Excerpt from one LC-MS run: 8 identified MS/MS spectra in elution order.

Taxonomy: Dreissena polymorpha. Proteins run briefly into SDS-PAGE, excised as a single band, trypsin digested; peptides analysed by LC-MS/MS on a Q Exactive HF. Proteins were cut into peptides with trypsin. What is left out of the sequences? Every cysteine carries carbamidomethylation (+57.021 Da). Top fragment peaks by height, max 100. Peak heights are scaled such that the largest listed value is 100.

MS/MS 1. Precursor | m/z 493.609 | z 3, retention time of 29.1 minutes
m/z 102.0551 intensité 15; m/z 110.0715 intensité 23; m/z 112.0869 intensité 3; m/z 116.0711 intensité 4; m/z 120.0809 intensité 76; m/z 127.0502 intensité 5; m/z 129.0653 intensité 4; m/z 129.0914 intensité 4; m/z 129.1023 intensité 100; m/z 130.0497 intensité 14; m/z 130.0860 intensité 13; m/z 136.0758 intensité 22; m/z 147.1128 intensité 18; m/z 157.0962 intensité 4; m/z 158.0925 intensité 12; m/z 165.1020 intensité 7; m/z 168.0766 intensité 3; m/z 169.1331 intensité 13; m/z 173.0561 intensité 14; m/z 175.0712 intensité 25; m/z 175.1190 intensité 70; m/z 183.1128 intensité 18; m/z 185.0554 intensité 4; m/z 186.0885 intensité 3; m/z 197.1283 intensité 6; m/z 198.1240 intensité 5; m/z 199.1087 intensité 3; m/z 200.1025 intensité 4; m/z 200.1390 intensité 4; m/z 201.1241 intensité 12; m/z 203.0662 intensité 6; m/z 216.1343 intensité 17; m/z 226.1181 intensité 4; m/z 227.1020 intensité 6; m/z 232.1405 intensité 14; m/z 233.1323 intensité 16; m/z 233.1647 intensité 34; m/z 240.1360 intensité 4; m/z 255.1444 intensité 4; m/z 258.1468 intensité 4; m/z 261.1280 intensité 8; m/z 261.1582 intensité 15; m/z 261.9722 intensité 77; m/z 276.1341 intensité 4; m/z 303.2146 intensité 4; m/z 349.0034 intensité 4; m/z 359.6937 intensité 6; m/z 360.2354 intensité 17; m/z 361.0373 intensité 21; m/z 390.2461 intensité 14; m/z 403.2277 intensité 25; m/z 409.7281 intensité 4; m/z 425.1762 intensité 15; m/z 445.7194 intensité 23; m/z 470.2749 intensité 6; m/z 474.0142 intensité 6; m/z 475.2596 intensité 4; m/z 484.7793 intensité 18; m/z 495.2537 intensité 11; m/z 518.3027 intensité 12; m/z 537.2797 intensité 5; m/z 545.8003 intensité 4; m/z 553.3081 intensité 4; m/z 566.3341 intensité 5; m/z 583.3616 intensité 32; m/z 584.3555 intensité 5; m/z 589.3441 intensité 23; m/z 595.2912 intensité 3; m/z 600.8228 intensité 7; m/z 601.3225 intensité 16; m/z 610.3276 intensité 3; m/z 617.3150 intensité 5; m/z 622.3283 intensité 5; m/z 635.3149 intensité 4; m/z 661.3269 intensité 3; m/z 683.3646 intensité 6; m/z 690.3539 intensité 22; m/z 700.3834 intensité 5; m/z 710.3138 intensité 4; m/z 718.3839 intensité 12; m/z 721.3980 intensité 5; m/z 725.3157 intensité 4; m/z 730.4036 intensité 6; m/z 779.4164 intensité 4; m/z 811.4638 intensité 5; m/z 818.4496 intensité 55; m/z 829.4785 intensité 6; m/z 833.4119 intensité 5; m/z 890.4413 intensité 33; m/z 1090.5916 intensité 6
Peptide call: IFQGSKPVFDGRK (high, 99%)
Fragment matches:
112.0869 Imm-R-17
120.0809 Imm-F
129.1023 y1-18
130.0860 y1-17
147.1128 y1
233.1647 a2
261.1582 b2
303.2146 y2
360.2354 y3
409.7281 y7^2
475.2596 y4
545.8003 y10^2
600.8228 y11-18^2
601.3225 y11-17^2
622.3283 y5
683.3646 y12^2
721.3980 y6
818.4496 y7
1090.5916 y10

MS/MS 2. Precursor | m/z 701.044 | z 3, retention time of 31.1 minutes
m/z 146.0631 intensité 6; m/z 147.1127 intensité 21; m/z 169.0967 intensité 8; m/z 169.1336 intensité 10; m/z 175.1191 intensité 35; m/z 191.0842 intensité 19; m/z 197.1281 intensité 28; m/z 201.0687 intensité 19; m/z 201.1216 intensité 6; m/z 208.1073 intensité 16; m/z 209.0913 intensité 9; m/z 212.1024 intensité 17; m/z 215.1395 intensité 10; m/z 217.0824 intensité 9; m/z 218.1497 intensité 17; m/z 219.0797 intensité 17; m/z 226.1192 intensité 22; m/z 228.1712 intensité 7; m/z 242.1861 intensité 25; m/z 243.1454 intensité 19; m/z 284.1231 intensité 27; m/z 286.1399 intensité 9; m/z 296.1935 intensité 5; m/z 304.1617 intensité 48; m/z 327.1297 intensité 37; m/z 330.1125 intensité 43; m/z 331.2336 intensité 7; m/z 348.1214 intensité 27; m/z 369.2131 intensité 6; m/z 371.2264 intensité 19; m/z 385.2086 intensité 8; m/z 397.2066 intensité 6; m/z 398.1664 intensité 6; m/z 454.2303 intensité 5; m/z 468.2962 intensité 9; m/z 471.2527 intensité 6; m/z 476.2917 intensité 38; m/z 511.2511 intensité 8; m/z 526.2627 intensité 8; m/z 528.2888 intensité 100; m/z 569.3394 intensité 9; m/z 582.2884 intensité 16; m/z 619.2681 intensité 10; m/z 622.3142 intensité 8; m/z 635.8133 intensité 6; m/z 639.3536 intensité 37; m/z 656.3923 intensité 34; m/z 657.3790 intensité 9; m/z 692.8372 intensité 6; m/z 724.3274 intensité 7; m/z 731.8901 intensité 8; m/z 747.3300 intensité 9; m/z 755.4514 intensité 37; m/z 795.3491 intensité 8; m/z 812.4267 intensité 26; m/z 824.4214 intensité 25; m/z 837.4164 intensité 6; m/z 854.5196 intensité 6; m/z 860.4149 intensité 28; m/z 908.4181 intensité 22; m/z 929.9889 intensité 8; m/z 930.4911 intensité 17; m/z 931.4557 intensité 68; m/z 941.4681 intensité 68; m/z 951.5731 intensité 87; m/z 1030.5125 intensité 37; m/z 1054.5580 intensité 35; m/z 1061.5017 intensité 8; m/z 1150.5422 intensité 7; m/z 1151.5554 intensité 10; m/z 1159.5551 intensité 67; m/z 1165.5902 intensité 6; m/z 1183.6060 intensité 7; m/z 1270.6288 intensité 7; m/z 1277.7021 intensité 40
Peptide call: KNPADLGQPNDPVVKPGAQR (high, 99%)
Fragment matches:
175.1191 y1
226.1192 b2-17
243.1454 b2
284.1231 internal PAD
286.1399 internal DLG
327.1297 internal PND
397.2066 internal PADL
398.1664 internal NPAD
454.2303 internal PADLG
476.2917 y9^2
526.2627 b5
528.2888 y5
582.2884 internal PADLGQ
622.3142 b6-17
639.3536 b6
656.3923 y6
731.8901 y14^2
755.4514 y7
824.4214 b8
854.5196 y8
929.9889 y18^2
930.4911 y18^2 M+1
951.5731 y9
1150.5422 b11
1151.5554 b11 M+1
1277.7021 y12
Further peaks fit a co-eluting peptide: MSEIEDQTHLAK, charge 2, m/z 701.34; its peaks: y1 147.1127, y2 218.1497, b2 219.0797, y3 331.2336, b3 348.1214, y4 468.2962, y5 569.3394, y7 812.4267, y8 941.4681, y9 1054.5580, y11 1270.6288

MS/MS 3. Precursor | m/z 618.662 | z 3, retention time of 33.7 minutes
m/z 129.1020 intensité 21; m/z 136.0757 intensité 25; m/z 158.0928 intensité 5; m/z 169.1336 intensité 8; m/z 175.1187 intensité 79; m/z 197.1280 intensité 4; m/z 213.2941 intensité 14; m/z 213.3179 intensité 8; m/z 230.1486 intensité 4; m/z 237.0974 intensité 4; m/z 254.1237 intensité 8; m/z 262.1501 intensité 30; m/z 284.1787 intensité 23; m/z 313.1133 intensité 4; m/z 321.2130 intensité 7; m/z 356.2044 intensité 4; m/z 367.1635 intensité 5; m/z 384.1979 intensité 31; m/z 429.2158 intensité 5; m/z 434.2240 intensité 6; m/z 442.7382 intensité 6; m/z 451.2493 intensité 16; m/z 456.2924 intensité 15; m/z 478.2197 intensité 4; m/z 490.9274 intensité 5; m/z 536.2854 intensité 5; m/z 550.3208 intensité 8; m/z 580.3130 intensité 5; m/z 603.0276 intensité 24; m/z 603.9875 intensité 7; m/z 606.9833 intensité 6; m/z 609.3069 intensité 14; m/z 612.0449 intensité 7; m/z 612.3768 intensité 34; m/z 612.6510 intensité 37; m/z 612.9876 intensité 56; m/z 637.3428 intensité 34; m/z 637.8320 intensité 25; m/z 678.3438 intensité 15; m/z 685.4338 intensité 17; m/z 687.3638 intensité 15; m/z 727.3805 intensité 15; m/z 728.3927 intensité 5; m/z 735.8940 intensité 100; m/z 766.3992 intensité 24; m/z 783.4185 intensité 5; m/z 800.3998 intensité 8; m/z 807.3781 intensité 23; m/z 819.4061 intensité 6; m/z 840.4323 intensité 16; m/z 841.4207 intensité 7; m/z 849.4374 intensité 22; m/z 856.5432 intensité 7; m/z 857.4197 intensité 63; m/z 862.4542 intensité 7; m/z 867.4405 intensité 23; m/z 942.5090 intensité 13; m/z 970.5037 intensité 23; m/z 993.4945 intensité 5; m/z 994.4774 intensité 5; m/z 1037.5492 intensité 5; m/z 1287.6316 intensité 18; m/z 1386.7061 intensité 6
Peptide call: (ac)-ANRPVGYGLTSEVHRR (high, 99%)
Fragment matches:
136.0757 Imm-Y
158.0928 y1-17
169.1336 internal PV-28
175.1187 y1
197.1280 internal PV
284.1787 y4^2
356.2044 a3
384.1979 b3
429.2158 b8^2
434.2240 y7-17^2
442.7382 y7^2
451.2493 y3-17
490.9274 y13^3
536.2854 b10^2
550.3208 y4-17
580.3130 b5
612.6510 precursor-18^3
612.9876 precursor-17^3
637.3428 b6
637.8320 y11^2
687.3638 y12^2
727.3805 y13-17^2
735.8940 y13^2
766.3992 y6-17
783.4185 y6
800.3998 b7
840.4323 b15^2
857.4197 b8
862.4542 y15-17^2
867.4405 y7-17
942.5090 a9
970.5037 b9
1037.5492 y9-17
1287.6316 b12
1386.7061 b13

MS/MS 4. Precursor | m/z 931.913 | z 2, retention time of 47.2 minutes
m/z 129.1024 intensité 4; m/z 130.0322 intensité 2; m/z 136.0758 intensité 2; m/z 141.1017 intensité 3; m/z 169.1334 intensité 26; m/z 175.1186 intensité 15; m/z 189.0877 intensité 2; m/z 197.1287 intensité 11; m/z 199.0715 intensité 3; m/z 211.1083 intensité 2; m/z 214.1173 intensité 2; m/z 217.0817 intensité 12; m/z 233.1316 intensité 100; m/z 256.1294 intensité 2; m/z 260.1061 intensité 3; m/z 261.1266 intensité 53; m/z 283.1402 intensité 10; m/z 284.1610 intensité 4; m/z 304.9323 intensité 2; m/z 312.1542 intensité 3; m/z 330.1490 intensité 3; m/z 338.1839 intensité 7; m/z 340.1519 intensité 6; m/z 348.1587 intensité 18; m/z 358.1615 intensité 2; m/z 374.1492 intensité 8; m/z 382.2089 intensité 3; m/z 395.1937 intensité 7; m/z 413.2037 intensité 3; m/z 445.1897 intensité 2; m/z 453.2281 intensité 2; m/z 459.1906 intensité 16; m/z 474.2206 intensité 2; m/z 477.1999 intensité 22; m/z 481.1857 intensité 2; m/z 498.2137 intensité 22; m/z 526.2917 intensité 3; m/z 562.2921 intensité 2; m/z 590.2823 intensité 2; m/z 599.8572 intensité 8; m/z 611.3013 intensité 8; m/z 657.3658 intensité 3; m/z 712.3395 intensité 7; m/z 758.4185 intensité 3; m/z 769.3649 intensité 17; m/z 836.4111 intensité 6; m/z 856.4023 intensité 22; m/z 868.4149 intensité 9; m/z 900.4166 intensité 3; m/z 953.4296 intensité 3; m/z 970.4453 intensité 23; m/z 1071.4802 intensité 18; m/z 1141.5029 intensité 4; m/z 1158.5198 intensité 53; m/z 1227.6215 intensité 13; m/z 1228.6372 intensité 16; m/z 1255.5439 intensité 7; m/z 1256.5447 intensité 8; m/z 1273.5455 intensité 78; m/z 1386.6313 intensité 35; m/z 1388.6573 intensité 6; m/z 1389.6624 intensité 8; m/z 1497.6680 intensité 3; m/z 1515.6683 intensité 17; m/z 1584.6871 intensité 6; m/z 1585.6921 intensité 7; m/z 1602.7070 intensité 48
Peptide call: M(ox)ISEIDSTNSGTICYR (high, 99%)
Fragment matches:
136.0758 Imm-Y
175.1186 y1
189.0877 internal ST
197.1287 b2-64
199.0715 internal SE-18
217.0817 internal SE
233.1316 a2
261.1266 b2
284.1610 b3-64
330.1490 b3-18
338.1839 y2
340.1519 internal EID-18
348.1587 b3
358.1615 internal EID
413.2037 b4-64
445.1897 internal SEID
459.1906 b4-18
477.1999 b4
481.1857 y3-17
498.2137 y3
562.2921 a5
590.2823 b5
611.3013 y4
712.3395 y5
769.3649 y6
856.4023 y7
970.4453 y8
1071.4802 y9
1141.5029 y10-17
1158.5198 y10
1255.5439 y11-18
1256.5447 y11-18 M+1
1273.5455 y11
1386.6313 y12
1497.6680 y13-18
1515.6683 y13
1584.6871 y14-18
1585.6921 y14-17
1602.7070 y14

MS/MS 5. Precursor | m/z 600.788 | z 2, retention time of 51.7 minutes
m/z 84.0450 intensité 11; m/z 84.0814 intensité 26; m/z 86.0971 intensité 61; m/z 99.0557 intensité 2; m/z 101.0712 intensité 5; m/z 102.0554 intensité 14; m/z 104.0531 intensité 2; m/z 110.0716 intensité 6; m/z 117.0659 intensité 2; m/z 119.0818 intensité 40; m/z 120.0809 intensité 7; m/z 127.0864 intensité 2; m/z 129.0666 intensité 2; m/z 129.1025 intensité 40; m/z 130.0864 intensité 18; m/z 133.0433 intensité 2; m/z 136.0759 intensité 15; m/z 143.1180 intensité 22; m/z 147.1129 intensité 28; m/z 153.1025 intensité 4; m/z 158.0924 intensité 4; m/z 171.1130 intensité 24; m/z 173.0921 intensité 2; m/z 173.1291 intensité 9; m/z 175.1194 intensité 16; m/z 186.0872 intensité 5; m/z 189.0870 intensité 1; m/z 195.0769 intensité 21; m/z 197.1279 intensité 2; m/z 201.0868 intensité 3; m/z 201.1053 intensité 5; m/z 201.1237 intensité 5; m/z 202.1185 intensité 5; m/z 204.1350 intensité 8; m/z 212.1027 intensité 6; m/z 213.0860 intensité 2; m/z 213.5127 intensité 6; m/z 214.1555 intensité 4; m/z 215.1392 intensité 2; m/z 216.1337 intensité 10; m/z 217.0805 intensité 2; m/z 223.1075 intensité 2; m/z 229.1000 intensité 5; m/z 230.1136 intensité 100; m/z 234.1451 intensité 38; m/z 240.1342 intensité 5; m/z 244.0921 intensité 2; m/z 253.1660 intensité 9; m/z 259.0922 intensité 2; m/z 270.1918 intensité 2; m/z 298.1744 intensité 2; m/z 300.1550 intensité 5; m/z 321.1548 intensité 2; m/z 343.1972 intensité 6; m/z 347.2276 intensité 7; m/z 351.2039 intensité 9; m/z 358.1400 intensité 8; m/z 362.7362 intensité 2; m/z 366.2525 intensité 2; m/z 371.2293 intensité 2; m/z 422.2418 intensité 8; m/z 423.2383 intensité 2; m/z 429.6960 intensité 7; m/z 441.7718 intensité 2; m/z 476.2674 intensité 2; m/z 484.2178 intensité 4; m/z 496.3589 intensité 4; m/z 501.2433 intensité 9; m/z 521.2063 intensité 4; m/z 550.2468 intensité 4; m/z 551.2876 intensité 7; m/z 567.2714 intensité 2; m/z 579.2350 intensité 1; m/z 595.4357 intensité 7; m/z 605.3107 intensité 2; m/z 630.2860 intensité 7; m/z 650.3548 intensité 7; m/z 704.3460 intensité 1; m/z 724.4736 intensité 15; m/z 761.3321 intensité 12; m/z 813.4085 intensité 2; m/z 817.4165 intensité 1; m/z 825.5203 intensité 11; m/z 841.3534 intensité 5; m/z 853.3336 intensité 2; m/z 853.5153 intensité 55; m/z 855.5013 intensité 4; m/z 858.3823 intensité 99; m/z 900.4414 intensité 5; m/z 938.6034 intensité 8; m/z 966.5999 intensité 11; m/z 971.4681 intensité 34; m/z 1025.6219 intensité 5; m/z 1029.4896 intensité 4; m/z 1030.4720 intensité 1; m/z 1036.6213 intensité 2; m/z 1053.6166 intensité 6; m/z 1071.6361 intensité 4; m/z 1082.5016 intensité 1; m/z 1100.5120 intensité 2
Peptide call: TQLPMEYYR (high, 99%)
Fragment matches:
84.0450 Imm-E-18
86.0971 Imm-L/I
101.0712 Imm-Q
102.0554 Imm-E
104.0531 Imm-M
136.0759 Imm-Y
158.0924 y1-17
175.1194 y1
202.1185 a2
212.1027 b2-18
213.0860 b2-17
230.1136 b2
321.1548 y2-17
343.1972 b3
422.2418 b4-18
429.6960 y6^2
484.2178 y3-17
501.2433 y3
521.2063 internal PMEY
630.2860 y4
761.3321 y5
841.3534 y6-17
858.3823 y6
971.4681 y7
1082.5016 y8-17

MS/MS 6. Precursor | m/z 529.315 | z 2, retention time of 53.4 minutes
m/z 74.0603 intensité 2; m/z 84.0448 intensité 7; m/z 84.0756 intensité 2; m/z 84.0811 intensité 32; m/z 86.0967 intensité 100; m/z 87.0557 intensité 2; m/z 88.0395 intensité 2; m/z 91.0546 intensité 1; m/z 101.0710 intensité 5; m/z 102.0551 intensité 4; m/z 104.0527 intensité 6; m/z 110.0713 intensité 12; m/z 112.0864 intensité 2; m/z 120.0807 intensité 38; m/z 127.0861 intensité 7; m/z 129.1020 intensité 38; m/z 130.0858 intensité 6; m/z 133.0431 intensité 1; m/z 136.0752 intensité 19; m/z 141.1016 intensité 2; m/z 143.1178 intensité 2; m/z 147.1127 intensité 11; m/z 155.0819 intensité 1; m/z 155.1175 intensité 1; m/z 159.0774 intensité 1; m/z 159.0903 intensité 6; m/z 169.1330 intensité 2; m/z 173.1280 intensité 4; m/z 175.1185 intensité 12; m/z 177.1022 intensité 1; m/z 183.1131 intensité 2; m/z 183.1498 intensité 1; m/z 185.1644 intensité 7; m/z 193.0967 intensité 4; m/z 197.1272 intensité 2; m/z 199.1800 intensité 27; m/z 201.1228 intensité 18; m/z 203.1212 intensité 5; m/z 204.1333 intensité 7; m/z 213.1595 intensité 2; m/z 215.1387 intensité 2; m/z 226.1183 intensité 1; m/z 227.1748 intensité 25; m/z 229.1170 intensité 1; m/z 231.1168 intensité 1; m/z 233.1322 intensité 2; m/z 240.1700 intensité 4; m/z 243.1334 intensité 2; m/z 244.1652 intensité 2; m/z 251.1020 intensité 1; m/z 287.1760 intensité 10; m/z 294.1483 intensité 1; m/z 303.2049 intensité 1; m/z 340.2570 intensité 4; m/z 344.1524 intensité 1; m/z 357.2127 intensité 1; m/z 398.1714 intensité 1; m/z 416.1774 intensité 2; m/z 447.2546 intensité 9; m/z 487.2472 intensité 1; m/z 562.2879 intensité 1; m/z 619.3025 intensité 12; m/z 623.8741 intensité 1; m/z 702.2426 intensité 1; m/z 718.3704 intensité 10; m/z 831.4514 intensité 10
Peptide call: ILLVGDSGVGK (high, 99%)
Fragment matches:
84.0811 Imm-K-17
86.0967 Imm-L/I
88.0395 Imm-D
129.1020 y1-18
130.0858 y1-17
147.1127 y1
185.1644 internal LV-28
199.1800 a2
204.1333 y2
213.1595 internal LV
227.1748 b2
303.2049 y3
340.2570 b3
447.2546 y5
562.2879 y6
619.3025 y7
718.3704 y8
831.4514 y9

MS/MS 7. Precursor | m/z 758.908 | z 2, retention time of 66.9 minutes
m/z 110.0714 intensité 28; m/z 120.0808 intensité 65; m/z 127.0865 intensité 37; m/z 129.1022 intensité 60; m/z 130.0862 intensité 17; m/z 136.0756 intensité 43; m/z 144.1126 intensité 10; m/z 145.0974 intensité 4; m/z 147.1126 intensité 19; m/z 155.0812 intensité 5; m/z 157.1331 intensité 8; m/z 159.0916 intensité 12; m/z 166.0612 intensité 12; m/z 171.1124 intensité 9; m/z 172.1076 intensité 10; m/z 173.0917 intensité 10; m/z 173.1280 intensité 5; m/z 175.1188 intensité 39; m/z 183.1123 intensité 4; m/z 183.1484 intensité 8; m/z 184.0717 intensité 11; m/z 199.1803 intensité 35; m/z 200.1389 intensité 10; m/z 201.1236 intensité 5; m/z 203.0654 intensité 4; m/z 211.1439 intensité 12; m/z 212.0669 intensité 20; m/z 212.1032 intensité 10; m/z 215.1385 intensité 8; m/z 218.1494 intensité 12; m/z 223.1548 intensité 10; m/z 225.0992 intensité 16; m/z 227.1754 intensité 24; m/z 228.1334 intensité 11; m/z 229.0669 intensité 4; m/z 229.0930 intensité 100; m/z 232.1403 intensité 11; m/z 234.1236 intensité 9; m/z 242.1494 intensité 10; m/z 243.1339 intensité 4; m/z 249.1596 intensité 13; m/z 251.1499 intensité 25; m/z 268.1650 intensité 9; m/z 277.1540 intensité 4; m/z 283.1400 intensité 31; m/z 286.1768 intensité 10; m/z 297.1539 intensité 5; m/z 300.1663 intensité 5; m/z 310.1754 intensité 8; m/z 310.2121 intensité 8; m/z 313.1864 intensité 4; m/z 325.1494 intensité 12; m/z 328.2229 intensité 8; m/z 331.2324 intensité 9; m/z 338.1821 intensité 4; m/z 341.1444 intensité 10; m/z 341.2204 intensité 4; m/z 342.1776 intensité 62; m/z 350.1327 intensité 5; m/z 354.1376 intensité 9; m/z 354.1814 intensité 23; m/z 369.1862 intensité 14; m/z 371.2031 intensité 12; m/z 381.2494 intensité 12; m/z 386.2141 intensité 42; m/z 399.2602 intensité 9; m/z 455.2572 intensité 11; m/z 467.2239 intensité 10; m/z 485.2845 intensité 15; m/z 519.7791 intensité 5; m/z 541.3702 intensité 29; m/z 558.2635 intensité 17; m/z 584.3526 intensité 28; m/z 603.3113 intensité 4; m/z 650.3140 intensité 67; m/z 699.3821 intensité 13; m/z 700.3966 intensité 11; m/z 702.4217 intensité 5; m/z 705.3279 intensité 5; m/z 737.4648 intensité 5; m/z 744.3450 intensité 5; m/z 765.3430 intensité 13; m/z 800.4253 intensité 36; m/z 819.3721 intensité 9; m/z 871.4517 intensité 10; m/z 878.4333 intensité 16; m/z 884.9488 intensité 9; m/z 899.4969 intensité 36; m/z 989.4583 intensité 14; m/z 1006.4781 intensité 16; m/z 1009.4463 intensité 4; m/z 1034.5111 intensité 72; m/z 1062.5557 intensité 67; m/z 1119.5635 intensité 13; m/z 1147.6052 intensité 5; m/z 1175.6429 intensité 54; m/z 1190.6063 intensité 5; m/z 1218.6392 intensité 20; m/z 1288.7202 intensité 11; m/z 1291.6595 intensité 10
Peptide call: NNILYVTDVVPNR (high, 99%)
Fragment matches:
136.0756 Imm-Y
175.1188 y1
212.0669 b2-17
229.0930 b2
325.1494 b3-17
341.2204 internal NIL
342.1776 b3
369.1862 y3-17
386.2141 y3
455.2572 b4
485.2845 y4
584.3526 y5
699.3821 y6
800.4253 y7
899.4969 y8
1062.5557 y9
1175.6429 y10
1288.7202 y11

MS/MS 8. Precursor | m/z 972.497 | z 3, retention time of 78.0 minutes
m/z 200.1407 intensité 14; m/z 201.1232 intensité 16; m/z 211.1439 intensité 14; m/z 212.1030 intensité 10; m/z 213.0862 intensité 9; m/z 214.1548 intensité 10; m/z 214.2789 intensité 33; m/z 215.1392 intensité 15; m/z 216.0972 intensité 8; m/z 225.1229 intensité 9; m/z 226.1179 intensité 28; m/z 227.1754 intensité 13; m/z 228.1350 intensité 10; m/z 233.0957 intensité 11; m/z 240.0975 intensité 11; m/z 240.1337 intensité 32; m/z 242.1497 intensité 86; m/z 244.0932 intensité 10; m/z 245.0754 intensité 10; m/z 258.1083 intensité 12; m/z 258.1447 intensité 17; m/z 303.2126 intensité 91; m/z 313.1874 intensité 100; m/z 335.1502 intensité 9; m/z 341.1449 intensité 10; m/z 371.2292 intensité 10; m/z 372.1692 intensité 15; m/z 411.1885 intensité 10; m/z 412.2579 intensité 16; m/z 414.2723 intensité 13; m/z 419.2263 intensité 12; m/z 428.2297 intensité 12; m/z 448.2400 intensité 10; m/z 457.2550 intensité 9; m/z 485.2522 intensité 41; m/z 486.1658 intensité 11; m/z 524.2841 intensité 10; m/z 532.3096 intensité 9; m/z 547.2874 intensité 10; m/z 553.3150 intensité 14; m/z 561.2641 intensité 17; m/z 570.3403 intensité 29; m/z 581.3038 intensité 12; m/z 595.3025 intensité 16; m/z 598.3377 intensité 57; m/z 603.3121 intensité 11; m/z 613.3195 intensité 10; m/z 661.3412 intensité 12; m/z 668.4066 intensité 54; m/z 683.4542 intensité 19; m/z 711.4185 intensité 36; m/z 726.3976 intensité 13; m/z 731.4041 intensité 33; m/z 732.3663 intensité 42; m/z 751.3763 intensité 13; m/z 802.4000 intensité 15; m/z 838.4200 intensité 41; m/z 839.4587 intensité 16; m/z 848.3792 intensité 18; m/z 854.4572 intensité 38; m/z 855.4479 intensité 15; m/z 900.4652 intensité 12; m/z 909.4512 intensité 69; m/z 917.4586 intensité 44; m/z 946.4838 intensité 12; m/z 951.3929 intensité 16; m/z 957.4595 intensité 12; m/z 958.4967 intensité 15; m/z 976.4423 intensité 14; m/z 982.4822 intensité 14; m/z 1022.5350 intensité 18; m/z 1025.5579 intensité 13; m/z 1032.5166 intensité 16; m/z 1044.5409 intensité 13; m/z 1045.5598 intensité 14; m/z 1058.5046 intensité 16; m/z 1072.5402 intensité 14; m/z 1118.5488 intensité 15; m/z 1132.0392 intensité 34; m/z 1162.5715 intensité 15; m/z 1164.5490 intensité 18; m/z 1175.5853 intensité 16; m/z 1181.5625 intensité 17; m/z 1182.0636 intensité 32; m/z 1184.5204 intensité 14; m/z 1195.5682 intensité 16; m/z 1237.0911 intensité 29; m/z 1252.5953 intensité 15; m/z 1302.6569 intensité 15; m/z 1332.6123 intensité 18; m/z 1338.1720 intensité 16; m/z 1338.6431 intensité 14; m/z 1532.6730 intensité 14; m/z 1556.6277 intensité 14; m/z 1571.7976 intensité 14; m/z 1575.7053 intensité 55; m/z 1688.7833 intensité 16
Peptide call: IQALQVFADQLIGGEHYDADAIEDKR (fairly high, 90%)
Fragment matches:
214.1548 a2
225.1229 b2-17
228.1350 internal IGG
242.1497 b2
244.0932 internal GGE
258.1083 internal ADA
303.2126 y2
313.1874 b3
412.2579 internal ALQV
547.2874 y4
731.4041 y6
917.4586 y8
1058.5046 y19^2
1132.0392 y20^2
1181.5625 y21^2
1182.0636 y21^2 M+1
1195.5682 y10
1237.0911 y22-17^2
1332.6123 y11
1575.7053 y14
1688.7833 y15